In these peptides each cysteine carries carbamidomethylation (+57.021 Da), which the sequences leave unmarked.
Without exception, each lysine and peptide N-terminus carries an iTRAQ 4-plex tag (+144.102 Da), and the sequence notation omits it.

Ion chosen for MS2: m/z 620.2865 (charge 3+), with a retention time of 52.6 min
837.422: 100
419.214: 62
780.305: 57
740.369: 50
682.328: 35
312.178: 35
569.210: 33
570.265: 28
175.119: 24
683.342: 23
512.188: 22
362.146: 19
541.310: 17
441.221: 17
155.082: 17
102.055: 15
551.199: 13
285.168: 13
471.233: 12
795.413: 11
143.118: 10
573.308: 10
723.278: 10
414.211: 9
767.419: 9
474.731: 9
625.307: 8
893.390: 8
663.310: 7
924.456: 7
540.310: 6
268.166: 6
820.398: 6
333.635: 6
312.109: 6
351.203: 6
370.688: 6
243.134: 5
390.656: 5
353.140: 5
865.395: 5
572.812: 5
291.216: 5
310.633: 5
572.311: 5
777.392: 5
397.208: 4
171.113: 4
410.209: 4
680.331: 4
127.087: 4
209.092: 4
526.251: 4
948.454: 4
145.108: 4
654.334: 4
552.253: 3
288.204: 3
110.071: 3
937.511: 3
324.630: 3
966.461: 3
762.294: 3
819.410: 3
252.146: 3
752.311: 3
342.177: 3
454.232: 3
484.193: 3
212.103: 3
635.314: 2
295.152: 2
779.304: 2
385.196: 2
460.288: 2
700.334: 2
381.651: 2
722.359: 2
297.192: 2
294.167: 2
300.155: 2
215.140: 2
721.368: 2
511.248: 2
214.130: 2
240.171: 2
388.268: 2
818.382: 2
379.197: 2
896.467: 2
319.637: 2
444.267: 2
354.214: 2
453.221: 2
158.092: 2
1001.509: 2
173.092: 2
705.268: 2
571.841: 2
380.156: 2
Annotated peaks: 837.422: y7, 419.214: y7++, 780.305: b7, 740.369: y6, 682.328: b7-H3PO4, 312.178: y2, 569.210: b4, 570.265: y4, 175.119: y1, 683.342: y5, 512.188: b3, 441.221: y3, 155.082: internal GP, 102.055: immonium E, 551.199: b4-H2O, 285.168: b2-H3PO4, 471.233: b4-H3PO4, 795.413: b8-H3PO4, 143.118: internal GL-CO, 723.278: b6, 414.211: b3-H3PO4, 474.731: y8-H2O++, 625.307: b6-H3PO4, 893.390: b8, 663.310: internal PGLEEH, 924.456: b9-H3PO4, 268.166: internal PGL, 820.398: y7-NH3, 312.109: b1, 370.688: y6++, 243.134: internal LE, 865.395: a8, 397.208: internal GLEP, 171.113: internal GL, 410.209: y7-H2O++, 127.087: internal GP-CO, 526.251: internal PGLEE, 948.454: y8-H2O, 145.108: whole tag, 552.253: y4-H2O, 110.071: immonium H, 966.461: y8, 762.294: b7-H2O, 819.410: y7-H2O, 752.311: a7, 342.177: y5++, 454.232: internal PGGLE, 484.193: a3, 212.103: internal GPG, 295.152: y2-NH3, 722.359: y6-H2O, 294.167: y2-H2O, 300.155: internal GLE, 215.140: internal LE-CO, 158.092: y1-NH3, 705.268: b6-H2O
Sequence: S[Phospho]AEGPGGLEPGLEEHR - firm
Modified residues: phosphorylation on S1
Elemental formula: C72[13C]3H120N22[15N]O30P
Monoisotopic mass: 1857.8380 Da
Precursor mass error: -0.2 ppm
Matched intensity: 81%
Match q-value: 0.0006
Organism: Homo sapiens
Observed mass: 1857.838 Da

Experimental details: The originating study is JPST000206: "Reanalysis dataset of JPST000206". Biological source: Homo sapiens. Quantitative phosphoproteomics comparing a metastatic clone of the colorectal cancer cell line HCT116 with its non-metastatic parent clone. Proteins were digested with trypsin. The peptides were measured on LTQ Orbitrap Velos.